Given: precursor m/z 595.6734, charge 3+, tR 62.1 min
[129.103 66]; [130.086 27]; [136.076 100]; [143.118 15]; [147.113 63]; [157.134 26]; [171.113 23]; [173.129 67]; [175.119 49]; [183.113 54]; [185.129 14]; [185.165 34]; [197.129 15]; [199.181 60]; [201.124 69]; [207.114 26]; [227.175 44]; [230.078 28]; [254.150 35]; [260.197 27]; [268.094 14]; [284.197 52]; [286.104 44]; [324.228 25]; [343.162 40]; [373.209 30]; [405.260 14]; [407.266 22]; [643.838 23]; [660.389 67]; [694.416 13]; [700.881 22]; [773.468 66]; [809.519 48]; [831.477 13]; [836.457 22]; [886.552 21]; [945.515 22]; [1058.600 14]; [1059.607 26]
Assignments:
m/z 147.11: y_1
m/z 260.20: y_2
m/z 407.27: y_3
m/z 694.42: y_6
m/z 831.48: y_7
m/z 945.52: y_8
m/z 1058.60: y_9
m/z 700.88: y_12(2+)
m/z 836.46: y_15(2+)
m/z 201.12: b_2
m/z 129.10: y_1-18
m/z 130.09: y_1-17
m/z 183.11: b_2-18
m/z 254.15: b_3-18
m/z 173.13: a_2
m/z 343.16: int. LDN
Hits:
- LSALDNLLNHSSIFLK - 99%
Mods: none
Monoisotopic mass: 1783.9832 Da
Mass error: +8.5 ppm
Cleavages seen: 10 of 15
Protein match: Hypoxia up-regulated protein 1 (Hyou1, Q9JKR6)
Location: 822-837
Species: Mus musculus
Neutral mass: 1783.998 Da

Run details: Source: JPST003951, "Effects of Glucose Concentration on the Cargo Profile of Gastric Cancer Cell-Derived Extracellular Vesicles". Sample origin: Mus musculus. Conditions of this sample: strain: GAN-KP gastric cancer cells; material: extracellular vesicles from conditioned medium. The digest was prepared with trypsin. Recorded on Q Exactive.